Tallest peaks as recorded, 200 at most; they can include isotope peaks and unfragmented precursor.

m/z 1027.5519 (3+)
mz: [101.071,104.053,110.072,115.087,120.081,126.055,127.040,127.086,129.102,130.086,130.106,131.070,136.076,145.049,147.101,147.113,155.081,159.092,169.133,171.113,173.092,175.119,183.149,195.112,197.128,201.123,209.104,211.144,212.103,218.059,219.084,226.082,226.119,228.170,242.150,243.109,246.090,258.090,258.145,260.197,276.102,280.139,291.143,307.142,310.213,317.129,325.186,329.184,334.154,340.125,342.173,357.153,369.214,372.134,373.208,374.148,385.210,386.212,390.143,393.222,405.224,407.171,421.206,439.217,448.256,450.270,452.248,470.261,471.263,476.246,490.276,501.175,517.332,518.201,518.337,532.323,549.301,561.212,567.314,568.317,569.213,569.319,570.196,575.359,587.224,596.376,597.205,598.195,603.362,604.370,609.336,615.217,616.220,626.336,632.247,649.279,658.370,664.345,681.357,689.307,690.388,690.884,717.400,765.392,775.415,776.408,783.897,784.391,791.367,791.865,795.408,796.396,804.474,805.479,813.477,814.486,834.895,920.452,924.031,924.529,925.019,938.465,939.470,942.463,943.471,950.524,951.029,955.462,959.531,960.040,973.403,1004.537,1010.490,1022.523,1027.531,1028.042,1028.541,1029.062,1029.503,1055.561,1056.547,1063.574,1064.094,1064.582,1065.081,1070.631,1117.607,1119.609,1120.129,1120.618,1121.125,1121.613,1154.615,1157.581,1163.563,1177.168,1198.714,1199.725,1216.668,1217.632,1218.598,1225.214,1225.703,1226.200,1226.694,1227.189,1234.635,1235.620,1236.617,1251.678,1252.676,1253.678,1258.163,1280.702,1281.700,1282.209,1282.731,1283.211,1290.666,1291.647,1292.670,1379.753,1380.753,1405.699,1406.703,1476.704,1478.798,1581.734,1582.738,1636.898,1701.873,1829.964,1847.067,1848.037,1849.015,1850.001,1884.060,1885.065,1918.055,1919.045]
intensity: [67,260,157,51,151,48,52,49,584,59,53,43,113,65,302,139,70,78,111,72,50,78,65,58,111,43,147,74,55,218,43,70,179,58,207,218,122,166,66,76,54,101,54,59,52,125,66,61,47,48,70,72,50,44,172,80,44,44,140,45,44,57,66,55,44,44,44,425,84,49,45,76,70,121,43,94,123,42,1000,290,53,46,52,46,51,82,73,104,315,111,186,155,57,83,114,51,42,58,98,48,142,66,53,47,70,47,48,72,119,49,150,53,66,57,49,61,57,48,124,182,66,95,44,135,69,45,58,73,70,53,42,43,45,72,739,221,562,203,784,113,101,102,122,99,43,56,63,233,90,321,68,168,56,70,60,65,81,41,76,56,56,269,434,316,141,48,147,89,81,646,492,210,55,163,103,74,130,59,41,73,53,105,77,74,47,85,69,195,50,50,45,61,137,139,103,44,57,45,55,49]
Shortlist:
* GSMNQNPLLAHAPLGTVKPVLFNNPPPEK 0.99
Formula: C139H222N38O39S; Calculated mass: 3079.6277 Da; Backbone bonds with an ion: 20 of 28; Taxon: Chlamydomonas reinhardtii; Order not shown by the fragments: G1-M3, P7-L8, A10-H11, P13-L14, G15-V17, P27-E28
Fragment assignments: y1 +K (147.113), y3 +PE (373.208), y4 +P (470.261), y5 +P (567.314), y6 +N (681.357), y7 +N (795.408), y8 +F (942.463), y9 +L (1055.561), y10 +V (1154.615), y11 +P (1251.678), y11(2+) (626.336), y12 +K (1379.753), y12(2+) (690.388), y15 +GTV (1636.898), y17 +PL (1847.067), y17(2+) (924.031), y18 +A (1918.055), y18(2+) (959.531), y20(2+) +AH (1063.574), y21(2+) +L (1120.129), y23(2+) +PL (1225.214), b3 +GSM (276.102), b4 +N (390.143), b5 +Q (518.201), b6 +N (632.247), b9 +PLL (955.462), b11 +AH (1163.563), b17 (1701.873), b18 +K (1829.964), y1-18 (129.102), y1-17 (130.086), y2-18 (258.145), y4-18 (452.248), y5-18 (549.301), y11-17 (1234.635), y18-18(2+) (950.524), y18-17(2+) (951.029), y23-17(2+) (1216.668), b3-18 (258.090), b4-18 (372.134), b5-17 (501.175), b6-17 (615.217), b20-18(2+) (1004.537), int PV-28 (169.133), int LG (171.113), int PL-28 (183.149), int PP (195.112), int PV (197.128), int TV (201.123), int AH (209.104), int PL (211.144), int NP (212.103), int VK (228.170), int NQ (243.109), int MN (246.090), int AHA (280.139), int PVL (310.213), int NPL (325.186), int NQN (357.153), int PLGT (369.214), int MNQ (374.148), int LAHA (393.222), int PPPE (421.206), int PLLAH (532.323), int PLGTVK (596.376), int PLLAHA (603.362), imm Q (101.071), imm M (104.053), imm H (110.072), imm F (120.081), y1-18 isotope (130.106), y4 isotope (471.263), y5 isotope (568.317), y5 2nd isotope (569.319), int PLLAHA isotope (604.370), b6-17 isotope (616.220), y12(2+) isotope (690.884), y17(2+) isotope (924.529), y8 isotope (943.471), y18(2+) isotope (960.040), y11 isotope (1252.676), y11 2nd isotope (1253.678), y12 isotope (1380.753), y18 isotope (1919.045)

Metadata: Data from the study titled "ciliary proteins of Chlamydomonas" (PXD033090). Sampled organism(s): Chlamydomonas reinhardtii. Cilia isolated by pH shock deciliation and sucrose gradient; RIPA lysis, acetone precipitation, reduction/alkylation, trypsin digestion in SDC; nano-LC C18 (EASY-nLC1200) on Q Exactive HF-X, DDA top 20 HCD; label-free quantification. Digestion was done with trypsin. Acquired with HCD fragmentation.